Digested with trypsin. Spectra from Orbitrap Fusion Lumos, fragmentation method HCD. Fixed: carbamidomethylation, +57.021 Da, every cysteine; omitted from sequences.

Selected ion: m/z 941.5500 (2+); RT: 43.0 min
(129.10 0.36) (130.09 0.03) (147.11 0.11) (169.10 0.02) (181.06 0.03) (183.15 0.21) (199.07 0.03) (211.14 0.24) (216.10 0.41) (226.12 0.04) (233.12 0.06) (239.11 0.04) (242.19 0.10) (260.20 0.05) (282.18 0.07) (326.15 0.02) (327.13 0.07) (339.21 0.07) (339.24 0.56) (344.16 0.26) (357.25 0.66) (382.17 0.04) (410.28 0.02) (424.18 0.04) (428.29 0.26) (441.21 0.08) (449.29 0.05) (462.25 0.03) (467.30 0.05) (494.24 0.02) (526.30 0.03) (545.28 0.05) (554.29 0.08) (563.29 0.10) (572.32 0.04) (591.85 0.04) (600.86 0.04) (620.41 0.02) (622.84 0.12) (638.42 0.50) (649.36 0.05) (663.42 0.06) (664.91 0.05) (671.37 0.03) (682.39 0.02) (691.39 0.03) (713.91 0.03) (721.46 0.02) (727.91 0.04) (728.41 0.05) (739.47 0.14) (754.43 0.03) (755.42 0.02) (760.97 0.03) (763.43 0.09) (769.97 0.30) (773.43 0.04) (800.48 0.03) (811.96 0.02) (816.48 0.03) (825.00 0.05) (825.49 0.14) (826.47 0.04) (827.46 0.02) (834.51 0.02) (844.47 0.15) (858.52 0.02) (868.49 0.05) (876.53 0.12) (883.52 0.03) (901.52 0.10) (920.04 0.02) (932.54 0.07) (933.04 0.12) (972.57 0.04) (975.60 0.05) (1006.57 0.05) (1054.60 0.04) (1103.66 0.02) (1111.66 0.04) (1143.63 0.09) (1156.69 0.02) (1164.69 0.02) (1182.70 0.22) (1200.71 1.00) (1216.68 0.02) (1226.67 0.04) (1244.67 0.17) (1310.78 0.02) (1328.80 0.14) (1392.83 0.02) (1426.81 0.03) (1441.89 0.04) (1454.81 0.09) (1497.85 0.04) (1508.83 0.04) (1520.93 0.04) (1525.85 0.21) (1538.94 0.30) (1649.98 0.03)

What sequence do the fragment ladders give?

Precursor m/z 941.5500 at 2+ works out to 1881.085 Da neutral mass.

The y ions, taken from the C-terminus, build up from water plus a proton (19.018):
y1 147.11: +128.09 = K
y2 260.20: +113.09 = L/I
y3 357.25: +97.05 = P
y4 428.29: +71.04 = A
y6 638.42: +210.13 = a gap, perhaps L/I + P
y7 739.47: +101.05 = T
y8 876.53: +137.06 = H
y9 975.60: +99.07 = V
y10 1103.66: +128.06 = Q
y11 1200.71: +97.05 = P
y12 1328.80: +128.09 = K
y13 1441.89: +113.09 = L/I
y14 1538.94: +97.05 = P
Gap between the last y ion and the whole peptide (MH+): 343.15 = a gap of unknown composition

Start at 1.007 (a proton) and follow the b series from the N-terminus:
b2 216.10: +215.09 = a gap, perhaps N + T, or Q + S
b3 344.16: +128.06 = Q
b4 441.21: +97.05 = P
b5 554.29: +113.08 = L/I
b6 682.39: +128.10 = K
b 1006.57: +324.18 = a gap of unknown composition
b 1143.63: +137.06 = H
b 1244.67: +101.04 = T
b 1454.81: +210.14 = a gap, perhaps L/I + P
b 1525.85: +71.04 = A
Step from the final b ion to the whole peptide (MH+ - H2O): 338.23 = a gap of unknown composition

The steps fix (215.09 Da)QPLKPQVHT(210.14 Da)APLK, where a mass stands for residues that they leave open. I and L are not distinguished.

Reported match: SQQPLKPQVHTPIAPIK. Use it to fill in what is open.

215.09 = SQ (calculated 215.091)
210.14 = PI (calculated 210.137)
Total: 1881.084 Da calculated, 1881.085 Da from the precursor.

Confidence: very high
Ions assigned:
129.10  y1-H2O
130.09  y1-NH3
147.11  y1
169.10  int(AP)
183.15  int(PL-CO)
199.07  b2-NH3
211.14  int(PL)
216.10  b2
226.12  int(QP)
239.11  int(HT)
242.19  y2-H2O
260.20  y2
282.18  int(PIA)
326.15  b3-H2O
327.13  b3-NH3
339.21  int(QPL)
339.24  y3-H2O
344.16  b3
357.25  y3
410.28  y4-H2O
424.18  b4-NH3
428.29  y4
441.21  b4
462.25  int(PQVH)
467.30  int(QPLK)
526.30  a5
554.29  b5
563.29  int(PQVHT)
572.32  b10²⁺
591.85  y11-H2O²⁺
600.86  y11²⁺
622.84  b11²⁺
638.42  y6
663.42  int(PLKPQV)
664.91  y12²⁺
671.37  b12²⁺
682.39  b6
727.91  b13²⁺
728.41  b13²⁺ 13C
739.47  y7
754.43  b14-H2O²⁺
760.97  y14-H2O²⁺
763.43  b14²⁺
769.97  y14²⁺
811.96  b15²⁺
825.00  y15-H2O²⁺
825.49  y15-NH3²⁺
858.52  y8-H2O
868.49  b16²⁺
876.53  y8
932.54  precursor-H2O²⁺
933.04  precursor-NH3²⁺
975.60  y9
1006.57  b9
1103.66  y10
1143.63  b10
1182.70  y11-H2O
1200.71  y11
1216.68  a11
1226.67  b11-H2O
1244.67  b11
1328.80  y12
1426.81  a13
1441.89  y13
1454.81  b13
1497.85  a14
1508.83  b14-NH3
1520.93  y14-H2O
1525.85  b14
1538.94  y14
1649.98  y15-NH3